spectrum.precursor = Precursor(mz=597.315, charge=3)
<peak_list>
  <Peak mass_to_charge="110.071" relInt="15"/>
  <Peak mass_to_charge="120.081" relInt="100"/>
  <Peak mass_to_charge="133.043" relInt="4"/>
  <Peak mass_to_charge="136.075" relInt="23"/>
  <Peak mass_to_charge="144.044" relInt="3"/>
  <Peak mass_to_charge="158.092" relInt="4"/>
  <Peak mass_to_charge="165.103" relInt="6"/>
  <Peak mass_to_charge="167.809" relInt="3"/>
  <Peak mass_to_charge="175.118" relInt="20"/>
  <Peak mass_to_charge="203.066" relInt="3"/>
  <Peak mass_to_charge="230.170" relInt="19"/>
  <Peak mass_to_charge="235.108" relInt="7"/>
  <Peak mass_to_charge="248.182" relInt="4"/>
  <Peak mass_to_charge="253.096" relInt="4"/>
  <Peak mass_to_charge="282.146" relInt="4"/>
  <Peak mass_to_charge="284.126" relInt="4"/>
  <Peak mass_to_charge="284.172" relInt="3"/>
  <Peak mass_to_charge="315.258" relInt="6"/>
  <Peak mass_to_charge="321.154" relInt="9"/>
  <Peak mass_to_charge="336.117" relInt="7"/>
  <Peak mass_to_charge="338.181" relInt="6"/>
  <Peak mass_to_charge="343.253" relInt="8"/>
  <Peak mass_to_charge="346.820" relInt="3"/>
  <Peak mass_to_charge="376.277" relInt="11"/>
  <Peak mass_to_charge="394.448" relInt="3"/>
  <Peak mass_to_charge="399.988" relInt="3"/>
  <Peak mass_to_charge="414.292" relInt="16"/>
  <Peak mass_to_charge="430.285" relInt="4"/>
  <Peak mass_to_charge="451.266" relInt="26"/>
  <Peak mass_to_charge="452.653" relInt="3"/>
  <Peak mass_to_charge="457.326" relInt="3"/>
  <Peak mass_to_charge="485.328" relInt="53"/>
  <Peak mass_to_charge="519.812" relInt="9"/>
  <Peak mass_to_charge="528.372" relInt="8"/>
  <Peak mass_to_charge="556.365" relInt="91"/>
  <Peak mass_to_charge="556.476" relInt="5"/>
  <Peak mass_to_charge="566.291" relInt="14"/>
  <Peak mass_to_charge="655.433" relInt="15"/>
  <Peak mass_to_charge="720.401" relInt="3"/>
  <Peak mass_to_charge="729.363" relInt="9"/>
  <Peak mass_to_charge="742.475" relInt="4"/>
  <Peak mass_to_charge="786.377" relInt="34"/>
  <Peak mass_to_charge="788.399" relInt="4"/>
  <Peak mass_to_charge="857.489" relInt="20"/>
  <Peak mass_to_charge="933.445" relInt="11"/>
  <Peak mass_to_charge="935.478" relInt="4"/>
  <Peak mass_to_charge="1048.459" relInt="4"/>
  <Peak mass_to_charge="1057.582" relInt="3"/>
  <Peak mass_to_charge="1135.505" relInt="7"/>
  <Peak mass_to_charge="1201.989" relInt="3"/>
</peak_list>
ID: (tmt)-LAAAVSN(deam)FGYDLYR
Confidence in the match: 99%
Chemical formula: C80[13C]4H125N18[15N]O24
Calculated monoisotopic mass: 1788.9249 Da
Share of listed intensity explained: 80%
Bond coverage: 12 of 13
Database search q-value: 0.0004
Measured neutral mass: 1788.923 Da
Residues whose order the peaks leave open: S6-N7
Matched peaks: [(120.081, "imm F"), (136.075, "imm Y"), (158.092, "y(1)-NH3"), (175.118, "y(1)"), (203.066, "int(SN(deam))"), (230.170, "whole tag"), (315.258, "a(1)"), (321.154, "y(2)-NH3"), (336.117, "int(GYD)"), (338.181, "y(2)"), (343.253, "b(1)"), (414.292, "b(2)"), (451.266, "y(3)"), (485.328, "b(3)"), (528.372, "a(4)"), (556.365, "b(4)"), (566.291, "y(4)"), (655.433, "b(5)"), (729.363, "y(5)"), (786.377, "y(6)"), (857.489, "b(7)"), (933.445, "y(7)"), (1135.505, "y(9)")]

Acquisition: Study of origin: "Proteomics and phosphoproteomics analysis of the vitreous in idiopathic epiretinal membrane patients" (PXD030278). The sample derives from Homo sapiens. Conditions of this sample: material: vitreous humor. Protein digestion was performed with trypsin. Mass spectrometer: Orbitrap Exploris 480. Fragmentation method: HCD.